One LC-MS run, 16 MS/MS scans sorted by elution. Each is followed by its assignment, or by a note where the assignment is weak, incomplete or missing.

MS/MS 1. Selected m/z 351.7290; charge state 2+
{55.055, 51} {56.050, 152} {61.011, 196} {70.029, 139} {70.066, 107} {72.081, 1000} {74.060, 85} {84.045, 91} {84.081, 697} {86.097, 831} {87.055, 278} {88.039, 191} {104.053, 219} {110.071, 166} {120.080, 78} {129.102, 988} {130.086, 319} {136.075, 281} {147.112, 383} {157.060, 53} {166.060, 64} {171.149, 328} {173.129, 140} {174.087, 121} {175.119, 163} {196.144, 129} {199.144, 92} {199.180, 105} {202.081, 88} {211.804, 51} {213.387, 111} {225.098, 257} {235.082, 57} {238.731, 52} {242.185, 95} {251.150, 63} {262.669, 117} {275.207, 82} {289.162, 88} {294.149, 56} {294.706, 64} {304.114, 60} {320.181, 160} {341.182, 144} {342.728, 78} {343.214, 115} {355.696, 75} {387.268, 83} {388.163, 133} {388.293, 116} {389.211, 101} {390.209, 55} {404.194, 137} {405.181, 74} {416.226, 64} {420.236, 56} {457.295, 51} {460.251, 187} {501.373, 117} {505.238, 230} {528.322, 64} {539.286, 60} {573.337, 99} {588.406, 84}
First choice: not identified

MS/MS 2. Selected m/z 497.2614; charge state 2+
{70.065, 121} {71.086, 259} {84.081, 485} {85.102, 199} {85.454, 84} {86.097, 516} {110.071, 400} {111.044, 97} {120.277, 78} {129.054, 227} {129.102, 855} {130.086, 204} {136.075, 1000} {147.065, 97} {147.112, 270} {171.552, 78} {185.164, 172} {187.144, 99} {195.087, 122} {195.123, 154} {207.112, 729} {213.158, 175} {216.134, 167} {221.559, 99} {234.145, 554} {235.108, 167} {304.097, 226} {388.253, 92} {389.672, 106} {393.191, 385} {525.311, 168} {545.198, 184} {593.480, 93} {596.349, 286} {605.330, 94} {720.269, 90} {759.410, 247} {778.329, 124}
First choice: AYYAHQIK
Confidence: good, 90%
Not ruled out: none in contention
Chemical formula: C47H68N12O12
Theoretical neutral mass: 992.5080 Da
Intensity explained: 57%
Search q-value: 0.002
Residues whose order the peaks leave open: A1-Y2, Q6-I7
Fragment annotation:
immonium Y 136.075
y1-H2O 129.102
a2 207.112
immonium L/I 86.097
immonium K-NH3 84.081
immonium H 110.071
y5 596.349
y1 147.112
y6 759.410
y1-NH3 130.086
y4 525.311
b2 235.108
y3 388.253

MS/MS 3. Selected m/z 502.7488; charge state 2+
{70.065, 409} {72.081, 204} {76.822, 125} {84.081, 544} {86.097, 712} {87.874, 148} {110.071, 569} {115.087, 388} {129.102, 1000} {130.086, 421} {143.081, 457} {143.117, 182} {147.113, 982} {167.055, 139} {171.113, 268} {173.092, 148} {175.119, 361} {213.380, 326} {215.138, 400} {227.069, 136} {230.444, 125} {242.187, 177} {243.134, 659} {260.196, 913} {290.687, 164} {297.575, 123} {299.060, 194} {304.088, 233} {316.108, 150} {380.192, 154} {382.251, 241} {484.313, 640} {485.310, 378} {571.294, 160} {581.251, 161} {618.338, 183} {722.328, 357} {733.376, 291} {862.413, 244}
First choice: AAEDAAETVK
Confidence: good, 85%
Not ruled out: none in contention
Chemical formula: C41H69N11O18
Theoretical neutral mass: 1003.4822 Da
Intensity explained: 35%
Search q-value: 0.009
Residues whose order the peaks leave open: A5-V9
Fragment annotation:
y1-H2O 129.102
y1 147.113
immonium K-NH3 84.081
b2 143.081
y1-NH3 130.086
a2 115.087
y7 733.376
y8 862.413
immonium V 72.081
y6 618.338

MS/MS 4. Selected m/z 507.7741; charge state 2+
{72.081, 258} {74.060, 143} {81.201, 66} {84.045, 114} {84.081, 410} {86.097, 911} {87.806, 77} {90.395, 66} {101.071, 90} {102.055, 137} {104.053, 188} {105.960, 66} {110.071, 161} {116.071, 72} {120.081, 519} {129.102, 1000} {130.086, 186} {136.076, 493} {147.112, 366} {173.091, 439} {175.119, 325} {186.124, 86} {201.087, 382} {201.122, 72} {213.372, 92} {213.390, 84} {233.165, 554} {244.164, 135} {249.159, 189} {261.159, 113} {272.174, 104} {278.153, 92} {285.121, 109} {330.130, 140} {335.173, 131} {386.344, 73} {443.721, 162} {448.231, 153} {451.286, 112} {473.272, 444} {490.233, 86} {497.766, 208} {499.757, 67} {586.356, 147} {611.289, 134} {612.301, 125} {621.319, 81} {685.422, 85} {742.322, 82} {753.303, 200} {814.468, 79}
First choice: AEEVIPASAK
Confidence: fair, 75%
Not ruled out: none in contention
Fragment annotation:
y1-H2O 129.102
immonium L/I 86.097
y5 473.272
a2 173.091
immonium K-NH3 84.081
b2 201.087
y1 147.112
immonium V 72.081
y1-NH3 130.086
y6 586.356
b3 330.130
immonium E 102.055
immonium E-H2O 84.045
y7 685.422
b6-H2O 621.319
y8 814.468
y2-NH3 201.122

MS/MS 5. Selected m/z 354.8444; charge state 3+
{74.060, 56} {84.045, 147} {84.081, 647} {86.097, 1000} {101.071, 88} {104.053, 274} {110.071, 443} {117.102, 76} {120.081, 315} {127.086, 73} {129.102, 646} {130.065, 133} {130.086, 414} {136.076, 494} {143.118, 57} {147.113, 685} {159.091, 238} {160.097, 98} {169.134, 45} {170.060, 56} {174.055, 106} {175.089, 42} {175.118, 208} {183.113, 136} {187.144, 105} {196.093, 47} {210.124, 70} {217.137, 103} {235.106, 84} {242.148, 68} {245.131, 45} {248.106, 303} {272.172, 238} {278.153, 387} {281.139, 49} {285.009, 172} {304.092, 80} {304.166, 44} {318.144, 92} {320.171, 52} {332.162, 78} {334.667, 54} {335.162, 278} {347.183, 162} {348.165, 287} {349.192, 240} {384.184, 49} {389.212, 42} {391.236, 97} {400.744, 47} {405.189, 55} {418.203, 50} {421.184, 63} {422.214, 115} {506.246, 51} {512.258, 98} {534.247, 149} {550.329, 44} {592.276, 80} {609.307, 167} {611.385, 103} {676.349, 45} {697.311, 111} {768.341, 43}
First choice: QVHWYAMK
Confidence: good, 95%
Not ruled out: none in contention
Chemical formula: C50H71N13O11S
Theoretical neutral mass: 1061.5117 Da
Intensity explained: 54%
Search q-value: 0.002
Residues whose order the peaks leave open: Q1-V2, H3-W4
Fragment annotation:
y1 147.113
immonium K-NH3 84.081
y1-H2O 129.102
immonium Y 136.076
immonium H 110.071
y1-NH3 130.086
y2 278.153
b3-NH3 348.165
immonium M 104.053
y3 349.192
immonium W 159.091
b3-H2O 347.183
b4-NH3 534.247
immonium Q-NH3 84.045
b5-NH3 697.311
y4 512.258
a1 101.071
y3-NH3 332.162
b2-H2O 210.124
y1^2+ 74.060
y6^2+ 418.203
b6-H2O^2+ 384.184
b6-NH3 768.341

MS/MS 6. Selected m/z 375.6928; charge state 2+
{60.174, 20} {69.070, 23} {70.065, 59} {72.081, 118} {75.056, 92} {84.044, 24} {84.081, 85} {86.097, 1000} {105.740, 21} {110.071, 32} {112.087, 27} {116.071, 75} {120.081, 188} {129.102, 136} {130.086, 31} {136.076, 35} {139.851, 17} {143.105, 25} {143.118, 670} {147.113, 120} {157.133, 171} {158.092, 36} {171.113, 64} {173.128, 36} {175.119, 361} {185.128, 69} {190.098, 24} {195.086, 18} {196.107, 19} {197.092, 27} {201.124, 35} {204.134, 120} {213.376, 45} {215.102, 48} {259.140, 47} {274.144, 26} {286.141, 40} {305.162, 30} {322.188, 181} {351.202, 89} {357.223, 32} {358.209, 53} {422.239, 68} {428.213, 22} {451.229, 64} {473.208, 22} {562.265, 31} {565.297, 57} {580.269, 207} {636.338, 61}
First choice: NSPTFGK
Confidence: tentative, 55%
Not ruled out: none in contention
Fragment annotation:
immonium F 120.081
y1-H2O 129.102
y1 147.113
y2 204.134
y3 351.202
immonium K-NH3 84.081
y6 636.338
immonium P 70.065
y1-NH3 130.086

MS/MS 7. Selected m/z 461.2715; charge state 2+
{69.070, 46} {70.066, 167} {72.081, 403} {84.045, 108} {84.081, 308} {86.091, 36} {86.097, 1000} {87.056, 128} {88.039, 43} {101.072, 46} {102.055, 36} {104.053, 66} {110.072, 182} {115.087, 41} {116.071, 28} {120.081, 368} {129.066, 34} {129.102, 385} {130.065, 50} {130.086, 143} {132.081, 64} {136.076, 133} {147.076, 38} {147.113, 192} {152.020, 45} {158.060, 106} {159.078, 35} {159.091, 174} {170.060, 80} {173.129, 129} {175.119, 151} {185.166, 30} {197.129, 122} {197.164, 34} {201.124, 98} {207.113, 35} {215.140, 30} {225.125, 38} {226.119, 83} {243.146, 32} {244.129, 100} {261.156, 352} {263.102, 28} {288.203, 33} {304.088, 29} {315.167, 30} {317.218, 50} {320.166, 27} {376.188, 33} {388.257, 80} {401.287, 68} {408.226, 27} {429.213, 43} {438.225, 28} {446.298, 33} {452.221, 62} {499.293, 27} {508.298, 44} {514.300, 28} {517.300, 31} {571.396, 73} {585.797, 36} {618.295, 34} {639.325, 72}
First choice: no peptide assigned

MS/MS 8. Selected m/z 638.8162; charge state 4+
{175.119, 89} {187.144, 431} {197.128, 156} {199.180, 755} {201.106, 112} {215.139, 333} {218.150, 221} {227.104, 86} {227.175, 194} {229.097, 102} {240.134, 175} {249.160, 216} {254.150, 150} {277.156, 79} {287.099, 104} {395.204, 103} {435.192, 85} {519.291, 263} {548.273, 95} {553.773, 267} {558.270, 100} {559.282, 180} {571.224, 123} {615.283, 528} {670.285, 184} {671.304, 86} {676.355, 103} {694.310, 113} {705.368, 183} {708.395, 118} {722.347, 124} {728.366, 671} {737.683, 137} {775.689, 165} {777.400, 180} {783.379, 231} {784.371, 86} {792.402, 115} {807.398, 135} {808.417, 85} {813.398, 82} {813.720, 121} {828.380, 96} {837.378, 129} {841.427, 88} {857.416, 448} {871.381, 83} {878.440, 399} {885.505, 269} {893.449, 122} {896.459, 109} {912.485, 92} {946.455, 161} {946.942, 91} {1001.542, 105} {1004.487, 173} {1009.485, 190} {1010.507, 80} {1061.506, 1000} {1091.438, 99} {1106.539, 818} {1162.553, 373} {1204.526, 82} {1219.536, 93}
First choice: LAREEEIAYLKENGVDYPWEK
Confidence: fair, 65%
Not ruled out: none in contention
Fragment annotation:
y18^2+ 1106.539
b6 728.366
y4 559.282
y6 837.378
y5 722.347
y20^3+ 813.720
y10-NH3 1219.536
b8 912.485
b7 841.427

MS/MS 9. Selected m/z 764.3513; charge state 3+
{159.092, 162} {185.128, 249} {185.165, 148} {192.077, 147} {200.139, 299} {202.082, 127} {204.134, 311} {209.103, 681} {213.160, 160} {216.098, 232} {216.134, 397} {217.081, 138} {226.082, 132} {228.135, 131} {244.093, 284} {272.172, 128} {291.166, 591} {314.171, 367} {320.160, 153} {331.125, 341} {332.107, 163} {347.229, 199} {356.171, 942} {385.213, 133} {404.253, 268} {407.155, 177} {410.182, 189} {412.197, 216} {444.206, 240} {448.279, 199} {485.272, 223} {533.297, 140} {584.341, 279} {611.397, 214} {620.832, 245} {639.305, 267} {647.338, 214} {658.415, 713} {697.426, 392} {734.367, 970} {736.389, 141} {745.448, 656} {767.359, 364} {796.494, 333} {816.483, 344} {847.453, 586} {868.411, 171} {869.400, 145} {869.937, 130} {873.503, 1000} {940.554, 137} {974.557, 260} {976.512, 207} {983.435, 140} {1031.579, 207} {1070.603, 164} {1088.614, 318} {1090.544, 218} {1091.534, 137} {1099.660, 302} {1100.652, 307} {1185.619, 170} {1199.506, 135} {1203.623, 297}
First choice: SHFPWQSDDTNELSNEISKG
Confidence: good, 90%
Not ruled out: none in contention
Chemical formula: C98H143N27O37
Theoretical neutral mass: 2290.0138 Da
Intensity explained: 20%
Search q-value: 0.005
Residues whose order the peaks leave open: S1-T10, K19-G20
Fragment annotation:
y7 734.367
y3 291.166
y8 847.453
y2 204.134
y4 404.253
y10 1090.544
y6 647.338
y9 976.512
immonium W 159.092
y5 533.297

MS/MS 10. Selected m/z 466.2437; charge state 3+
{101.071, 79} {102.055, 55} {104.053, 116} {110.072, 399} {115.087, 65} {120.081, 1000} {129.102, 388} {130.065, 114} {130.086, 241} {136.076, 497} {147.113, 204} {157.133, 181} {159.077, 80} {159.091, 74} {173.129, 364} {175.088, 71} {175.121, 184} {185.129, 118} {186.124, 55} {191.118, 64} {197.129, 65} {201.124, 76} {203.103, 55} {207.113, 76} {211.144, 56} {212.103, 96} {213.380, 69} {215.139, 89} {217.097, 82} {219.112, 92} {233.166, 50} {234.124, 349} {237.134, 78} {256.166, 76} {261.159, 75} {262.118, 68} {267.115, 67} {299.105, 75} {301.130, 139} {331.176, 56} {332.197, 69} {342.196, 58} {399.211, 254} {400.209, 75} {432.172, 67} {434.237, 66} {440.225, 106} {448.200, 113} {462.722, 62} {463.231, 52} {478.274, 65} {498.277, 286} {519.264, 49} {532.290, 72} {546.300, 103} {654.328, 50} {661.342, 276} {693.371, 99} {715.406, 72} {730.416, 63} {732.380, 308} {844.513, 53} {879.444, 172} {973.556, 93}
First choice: NFAALFAYVSHR isolated at M+1
Confidence: good, 90%
Not ruled out: none in contention
Chemical formula: C66H94N18O16
Theoretical neutral mass: 1394.7095 Da
Intensity explained: 54%
Residues whose order the peaks leave open: N1-F2, A4-L5, S10-H11
Fragment annotation:
immonium F 120.081
immonium Y 136.076
immonium H 110.072
a2 234.124
y6 732.380
y4 498.277
y5 661.342
y3 399.211
y1 175.121
internal AL-CO 157.133
y7 879.444
internal AL 185.129
y7^2+ 440.225
internal FA 219.112
internal AAL 256.166
internal LF 261.159
y9^2+ 532.290
internal ALF 332.197
b2 262.118
internal FA-CO 191.118
y5^2+ 331.176
internal LF-CO 233.166

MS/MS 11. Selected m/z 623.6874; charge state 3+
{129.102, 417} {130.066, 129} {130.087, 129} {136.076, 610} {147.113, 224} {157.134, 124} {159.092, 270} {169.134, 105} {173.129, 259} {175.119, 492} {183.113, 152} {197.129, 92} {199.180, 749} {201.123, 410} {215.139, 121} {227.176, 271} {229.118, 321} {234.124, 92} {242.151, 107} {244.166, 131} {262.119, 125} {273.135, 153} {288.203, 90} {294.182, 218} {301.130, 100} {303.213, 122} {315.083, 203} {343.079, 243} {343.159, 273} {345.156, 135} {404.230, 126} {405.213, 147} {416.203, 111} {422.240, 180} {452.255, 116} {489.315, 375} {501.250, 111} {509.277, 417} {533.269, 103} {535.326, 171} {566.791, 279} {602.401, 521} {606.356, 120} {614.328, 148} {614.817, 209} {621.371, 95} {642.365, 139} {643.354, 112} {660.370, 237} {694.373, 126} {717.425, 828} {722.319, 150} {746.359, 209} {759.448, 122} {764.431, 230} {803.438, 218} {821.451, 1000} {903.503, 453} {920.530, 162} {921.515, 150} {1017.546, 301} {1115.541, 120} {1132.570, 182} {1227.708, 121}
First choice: not identified

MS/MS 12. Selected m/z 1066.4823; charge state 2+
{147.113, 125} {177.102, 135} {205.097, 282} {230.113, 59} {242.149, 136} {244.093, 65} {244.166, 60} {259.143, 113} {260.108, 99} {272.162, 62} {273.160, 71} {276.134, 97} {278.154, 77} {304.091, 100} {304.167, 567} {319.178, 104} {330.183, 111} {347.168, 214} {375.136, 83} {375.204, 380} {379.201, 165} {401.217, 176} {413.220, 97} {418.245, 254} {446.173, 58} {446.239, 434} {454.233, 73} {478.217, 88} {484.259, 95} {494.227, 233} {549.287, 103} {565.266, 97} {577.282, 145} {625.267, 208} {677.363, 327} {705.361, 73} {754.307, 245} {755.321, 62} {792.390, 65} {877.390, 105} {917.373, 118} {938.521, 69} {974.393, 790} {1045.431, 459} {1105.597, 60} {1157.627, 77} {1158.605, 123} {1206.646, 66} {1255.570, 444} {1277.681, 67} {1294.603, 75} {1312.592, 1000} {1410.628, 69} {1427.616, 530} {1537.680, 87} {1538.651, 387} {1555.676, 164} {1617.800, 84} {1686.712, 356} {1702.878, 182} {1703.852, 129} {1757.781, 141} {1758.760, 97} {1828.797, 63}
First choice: unassigned

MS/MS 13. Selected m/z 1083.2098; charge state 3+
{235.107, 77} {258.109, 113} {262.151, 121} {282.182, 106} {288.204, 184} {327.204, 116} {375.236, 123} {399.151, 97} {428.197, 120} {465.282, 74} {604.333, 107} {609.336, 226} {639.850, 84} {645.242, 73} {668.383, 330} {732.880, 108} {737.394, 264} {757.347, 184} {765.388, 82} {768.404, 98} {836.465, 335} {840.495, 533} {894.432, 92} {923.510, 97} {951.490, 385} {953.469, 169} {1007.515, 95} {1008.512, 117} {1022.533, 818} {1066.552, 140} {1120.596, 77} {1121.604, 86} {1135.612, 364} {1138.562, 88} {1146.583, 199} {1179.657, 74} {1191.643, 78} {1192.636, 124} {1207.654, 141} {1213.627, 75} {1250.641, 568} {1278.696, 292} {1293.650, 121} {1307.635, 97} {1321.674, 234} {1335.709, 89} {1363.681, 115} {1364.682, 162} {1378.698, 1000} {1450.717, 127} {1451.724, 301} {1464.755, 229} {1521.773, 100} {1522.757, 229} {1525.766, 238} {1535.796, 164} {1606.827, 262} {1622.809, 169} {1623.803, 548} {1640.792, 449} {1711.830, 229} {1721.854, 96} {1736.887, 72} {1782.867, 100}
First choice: no confident match
Some peaks fit a peptide that may have been co-isolated: AGMPAITASGDALLEAYINER/2 at m/z 1082.04, with b5 428.197, y6 765.388, y7 894.432, y8 1007.515, y9 1120.596, y10 1191.643, y12 1363.681, y13 1450.717, y15 1622.809

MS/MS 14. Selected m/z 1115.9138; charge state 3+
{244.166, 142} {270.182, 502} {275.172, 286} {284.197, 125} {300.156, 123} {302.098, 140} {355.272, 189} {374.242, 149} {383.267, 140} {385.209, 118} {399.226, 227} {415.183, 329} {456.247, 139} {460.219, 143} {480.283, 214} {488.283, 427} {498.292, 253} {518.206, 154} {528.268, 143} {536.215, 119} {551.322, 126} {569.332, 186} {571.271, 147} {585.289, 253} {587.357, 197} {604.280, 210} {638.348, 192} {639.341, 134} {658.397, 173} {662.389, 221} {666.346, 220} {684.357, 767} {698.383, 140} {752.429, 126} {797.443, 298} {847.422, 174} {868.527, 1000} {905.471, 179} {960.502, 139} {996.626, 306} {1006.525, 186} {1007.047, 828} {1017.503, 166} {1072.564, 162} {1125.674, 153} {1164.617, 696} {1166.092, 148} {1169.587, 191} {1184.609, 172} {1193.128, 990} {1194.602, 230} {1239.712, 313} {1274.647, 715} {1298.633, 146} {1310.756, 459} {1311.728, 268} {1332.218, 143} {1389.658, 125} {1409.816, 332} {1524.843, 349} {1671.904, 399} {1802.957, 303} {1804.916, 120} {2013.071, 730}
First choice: no reliable match

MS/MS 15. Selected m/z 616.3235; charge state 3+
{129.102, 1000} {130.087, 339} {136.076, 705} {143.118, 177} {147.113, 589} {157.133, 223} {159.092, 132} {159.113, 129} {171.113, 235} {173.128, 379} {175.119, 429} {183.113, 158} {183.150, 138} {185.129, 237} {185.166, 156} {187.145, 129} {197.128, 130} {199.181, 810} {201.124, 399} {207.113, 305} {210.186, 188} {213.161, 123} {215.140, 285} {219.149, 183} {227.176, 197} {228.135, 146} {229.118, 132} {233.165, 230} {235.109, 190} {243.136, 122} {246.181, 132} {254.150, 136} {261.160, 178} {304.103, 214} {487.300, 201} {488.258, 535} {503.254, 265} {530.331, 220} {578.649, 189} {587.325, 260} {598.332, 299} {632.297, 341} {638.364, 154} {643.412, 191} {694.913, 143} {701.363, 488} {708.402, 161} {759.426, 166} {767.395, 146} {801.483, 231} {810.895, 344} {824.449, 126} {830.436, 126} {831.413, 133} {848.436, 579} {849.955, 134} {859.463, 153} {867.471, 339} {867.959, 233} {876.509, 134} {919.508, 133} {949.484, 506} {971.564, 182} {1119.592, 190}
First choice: unidentified

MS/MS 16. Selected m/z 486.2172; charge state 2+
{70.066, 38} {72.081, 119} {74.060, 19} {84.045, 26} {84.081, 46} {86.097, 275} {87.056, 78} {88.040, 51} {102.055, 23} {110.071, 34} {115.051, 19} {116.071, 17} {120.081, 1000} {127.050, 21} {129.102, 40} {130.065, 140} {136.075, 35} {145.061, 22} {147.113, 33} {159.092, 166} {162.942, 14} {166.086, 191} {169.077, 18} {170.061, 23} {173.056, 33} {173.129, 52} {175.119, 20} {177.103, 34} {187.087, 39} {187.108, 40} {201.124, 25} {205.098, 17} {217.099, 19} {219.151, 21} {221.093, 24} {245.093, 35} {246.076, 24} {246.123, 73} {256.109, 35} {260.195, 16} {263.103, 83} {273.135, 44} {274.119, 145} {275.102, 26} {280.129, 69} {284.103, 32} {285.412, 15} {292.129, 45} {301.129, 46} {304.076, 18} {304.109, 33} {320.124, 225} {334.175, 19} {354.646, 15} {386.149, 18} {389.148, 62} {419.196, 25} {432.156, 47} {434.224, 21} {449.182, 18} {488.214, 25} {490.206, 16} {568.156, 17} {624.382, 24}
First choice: DGFVSWNF
Confidence: fair, 65%
Not ruled out: none in contention
Fragment annotation:
immonium F 120.081
b3 320.124
y1 166.086
immonium W 159.092
internal SW 274.119
immonium V 72.081
y2-NH3 263.103
immonium N 87.056
internal SW-CO 246.123
y2 280.129
a1 88.040
internal WN 301.129
a3 292.129
internal WN-CO 273.135
internal VS 187.108
internal SW-H2O 256.109
internal GF-CO 177.103
b2 173.056
b4 419.196
b5-H2O 488.214
a2 145.061
internal FVS 334.175
y3-NH3 449.182
internal GF 205.098

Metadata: The sample analysed here came from Maribacter sp. MAR_2009_72. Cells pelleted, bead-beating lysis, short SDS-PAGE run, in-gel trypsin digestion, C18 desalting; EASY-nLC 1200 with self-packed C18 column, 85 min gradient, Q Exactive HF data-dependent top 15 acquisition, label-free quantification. The sample: strain: MAR_2009_72 (DSM 29384); material: cells; medium: HaHa_100V with 0.3 g/L casamino acids; treatment: galactose; dose: 2 g/L; time: harvest at OD600 0.25. Proteolysis: trypsin. Acquisition: HCD on Q Exactive HF.